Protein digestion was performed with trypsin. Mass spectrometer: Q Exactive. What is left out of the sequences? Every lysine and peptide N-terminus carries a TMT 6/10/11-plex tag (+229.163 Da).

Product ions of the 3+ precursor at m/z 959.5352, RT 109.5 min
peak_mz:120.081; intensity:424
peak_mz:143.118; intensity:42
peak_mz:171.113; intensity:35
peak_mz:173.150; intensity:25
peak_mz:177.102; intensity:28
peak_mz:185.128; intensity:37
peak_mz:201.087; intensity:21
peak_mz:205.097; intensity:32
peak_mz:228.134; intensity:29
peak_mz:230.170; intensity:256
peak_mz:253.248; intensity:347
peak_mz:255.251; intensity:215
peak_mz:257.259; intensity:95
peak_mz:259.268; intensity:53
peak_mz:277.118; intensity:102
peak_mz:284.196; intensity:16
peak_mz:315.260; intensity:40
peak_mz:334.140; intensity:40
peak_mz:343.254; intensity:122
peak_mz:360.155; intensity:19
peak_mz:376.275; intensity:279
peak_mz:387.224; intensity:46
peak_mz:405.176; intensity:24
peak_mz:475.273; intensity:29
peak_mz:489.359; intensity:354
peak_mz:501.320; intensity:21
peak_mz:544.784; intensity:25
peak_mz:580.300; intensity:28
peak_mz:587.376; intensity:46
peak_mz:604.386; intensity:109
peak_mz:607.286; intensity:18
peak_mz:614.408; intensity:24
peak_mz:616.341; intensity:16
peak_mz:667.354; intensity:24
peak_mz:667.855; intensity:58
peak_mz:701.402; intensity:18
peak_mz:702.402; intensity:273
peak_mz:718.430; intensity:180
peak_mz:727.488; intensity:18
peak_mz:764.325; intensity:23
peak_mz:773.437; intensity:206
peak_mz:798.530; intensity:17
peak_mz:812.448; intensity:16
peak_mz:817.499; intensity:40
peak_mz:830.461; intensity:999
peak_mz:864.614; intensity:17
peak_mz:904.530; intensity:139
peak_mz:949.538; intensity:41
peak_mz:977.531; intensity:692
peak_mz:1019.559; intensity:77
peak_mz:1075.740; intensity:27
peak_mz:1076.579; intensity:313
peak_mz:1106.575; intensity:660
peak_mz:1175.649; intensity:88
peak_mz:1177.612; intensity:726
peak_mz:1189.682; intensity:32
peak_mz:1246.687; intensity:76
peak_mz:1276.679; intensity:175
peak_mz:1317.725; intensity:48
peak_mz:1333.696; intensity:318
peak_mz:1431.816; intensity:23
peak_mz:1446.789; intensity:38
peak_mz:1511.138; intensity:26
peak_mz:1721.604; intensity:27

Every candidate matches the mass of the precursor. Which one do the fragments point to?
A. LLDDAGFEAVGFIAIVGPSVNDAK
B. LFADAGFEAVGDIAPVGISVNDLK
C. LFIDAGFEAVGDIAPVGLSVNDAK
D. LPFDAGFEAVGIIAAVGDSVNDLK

D, that is, LPFDAGFEAVGIIAAVGDSVNDLK.

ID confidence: 0.99
Annotated peaks:
* 830.461 = b6
* 1177.612 = b9
* 977.531 = b7
* 1106.575 = b8
* 120.081 = imm(F)
* 489.359 = y2
* 1333.696 = b11
* 1076.579 = y8
* 376.275 = y1
* 702.402 = b4
* 230.170 = intact tag
* 773.437 = b5
* 718.430 = y4
* 1276.679 = b10
* 904.530 = y6
* 343.254 = b1
* 604.386 = y3
* 277.118 = internal-FE
* 1175.649 = y9
* 1019.559 = y7
* 1246.687 = y10
* 1317.725 = y11
* 587.376 = b3
* 143.118 = internal-AV-CO
* 949.538 = a7
* 817.499 = y5
* 334.140 = internal-FDA
* 315.260 = a1
* 1446.789 = b12
* 185.128 = internal-IA
* 171.113 = internal-AV
* 205.097 = internal-GF
* 228.134 = internal-AVG
* 177.102 = internal-GF-CO
* 405.176 = internal-AGFE
* 201.087 = internal-EA
* 360.155 = internal-PFD
* 701.402 = y4-NH3
* 284.196 = internal-GII
* 812.448 = b6-H2O